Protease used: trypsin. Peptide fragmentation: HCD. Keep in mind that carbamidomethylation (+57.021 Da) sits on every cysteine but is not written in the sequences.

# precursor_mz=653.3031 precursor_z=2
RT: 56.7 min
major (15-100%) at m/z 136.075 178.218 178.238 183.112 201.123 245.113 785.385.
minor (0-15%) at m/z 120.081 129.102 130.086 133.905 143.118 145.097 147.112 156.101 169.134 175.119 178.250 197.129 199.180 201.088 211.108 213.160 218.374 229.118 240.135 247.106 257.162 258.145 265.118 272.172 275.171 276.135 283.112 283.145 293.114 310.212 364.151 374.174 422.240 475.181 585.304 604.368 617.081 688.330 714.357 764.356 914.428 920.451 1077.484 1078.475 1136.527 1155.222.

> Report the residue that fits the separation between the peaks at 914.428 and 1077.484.
Delta = 163.056; match: tyrosine (Y) (residue mass 163.063).

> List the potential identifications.
- EVYEAEYFQK - very high

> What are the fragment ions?
imm(F) 120.081, y_1-18 129.102, y_1-17 130.086, imm(Y) 136.075, y_1 147.112, a_2 201.123, b_2-18 211.108, b_2 229.118, y_2-18 257.162, y_2-17 258.145, y_2 275.171, internal YEA 364.151, b_3-18 374.174, y_3 422.240, y_4 585.304, y_5 714.357, y_6 785.385, y_7 914.428, y_8 1077.484